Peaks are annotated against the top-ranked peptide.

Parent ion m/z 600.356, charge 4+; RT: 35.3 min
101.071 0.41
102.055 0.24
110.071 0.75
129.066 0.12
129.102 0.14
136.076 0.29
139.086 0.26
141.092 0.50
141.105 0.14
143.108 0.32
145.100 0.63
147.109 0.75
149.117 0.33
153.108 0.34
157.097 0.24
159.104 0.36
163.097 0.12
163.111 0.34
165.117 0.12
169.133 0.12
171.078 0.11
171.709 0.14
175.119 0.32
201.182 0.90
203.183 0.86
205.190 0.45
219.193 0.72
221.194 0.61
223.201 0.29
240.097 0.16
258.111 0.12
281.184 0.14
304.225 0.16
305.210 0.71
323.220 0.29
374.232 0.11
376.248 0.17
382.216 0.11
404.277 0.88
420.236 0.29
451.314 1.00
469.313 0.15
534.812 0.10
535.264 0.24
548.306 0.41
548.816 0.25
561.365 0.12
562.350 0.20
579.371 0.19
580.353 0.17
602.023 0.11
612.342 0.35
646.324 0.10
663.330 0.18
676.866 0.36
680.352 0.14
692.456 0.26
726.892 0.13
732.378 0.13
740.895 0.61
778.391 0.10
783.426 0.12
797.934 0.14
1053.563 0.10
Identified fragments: 101.071 = immonium Q | 102.055 = immonium E | 305.210 = cleaved tag | 420.236 = b1 | 451.314 = y1 | 535.264 = b2 | 548.306 = b4^2 | 561.365 = y2-18 | 562.350 = y2-17 | 579.371 = y2 | 612.342 = b5^2 | 663.330 = b3 | 676.866 = b6^2 | 692.456 = y3 | 732.378 = b7-17^2 | 740.895 = b7^2
Best match: [iTRAQ8plex]-N[Deamidated]DQK[iTRAQ8plex]QEQLLLQK[iTRAQ8plex]
ID confidence: 99%
Molecular formula: C84[13C]21H180N27[15N]3O32 | Monoisotopic mass: 2397.3996 Da | Share of listed intensity explained: 29% | Bond coverage: 10 of 11 | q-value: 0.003 | Precursor neutral mass: 2397.395 Da

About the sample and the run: Organism(s): Capra hircus. Recorded for this sample: strain: Anhui white goat; material: ovary; itraq mix: prepubertal and pubertal ovaries. Peptides were generated by digestion with trypsin. Data were collected on Q Exactive HF.